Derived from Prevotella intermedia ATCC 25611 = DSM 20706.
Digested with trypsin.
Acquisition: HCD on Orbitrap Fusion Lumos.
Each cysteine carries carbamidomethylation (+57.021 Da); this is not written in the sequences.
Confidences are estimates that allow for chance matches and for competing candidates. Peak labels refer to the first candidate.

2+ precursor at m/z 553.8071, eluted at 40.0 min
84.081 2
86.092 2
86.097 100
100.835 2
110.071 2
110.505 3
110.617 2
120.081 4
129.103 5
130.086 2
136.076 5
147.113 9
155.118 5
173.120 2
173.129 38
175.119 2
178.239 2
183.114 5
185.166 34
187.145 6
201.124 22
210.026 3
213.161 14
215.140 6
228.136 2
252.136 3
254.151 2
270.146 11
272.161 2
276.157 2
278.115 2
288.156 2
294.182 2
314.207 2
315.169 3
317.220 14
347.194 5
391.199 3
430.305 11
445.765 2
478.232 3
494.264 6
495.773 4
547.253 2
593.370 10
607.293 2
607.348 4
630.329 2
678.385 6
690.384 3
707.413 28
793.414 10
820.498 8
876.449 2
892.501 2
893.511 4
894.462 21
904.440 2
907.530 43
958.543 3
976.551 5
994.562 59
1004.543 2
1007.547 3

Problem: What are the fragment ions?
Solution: 147.113 = y1 | 276.157 = y2 | 347.194 = y3 | 494.264 = y4 | 607.348 = y5 | 678.385 = y6 | 793.414 = y7 | 894.462 = y8 | 1007.547 = y9 | 213.161 = b2 | 314.207 = b3 | 129.103 = y1-H2O | 130.086 = y1-NH3 | 876.449 = y8-H2O | 185.166 = a2 | 84.081 = imm. K-NH3 | 86.097 = imm. L/I | 120.081 = imm. F

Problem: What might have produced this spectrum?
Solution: VLTDALFAEK
Posterior probability: 99%
Other candidates: -
Probable second peptide in the scan: ISSINYLGLK [z=2] - 201.124 = b2 | 288.156 = b3 | 317.220 = y3 | 430.305 = y4 | 593.370 = y5 | 707.413 = y6 | 820.498 = y7 | 907.530 = y8 | 994.562 = y9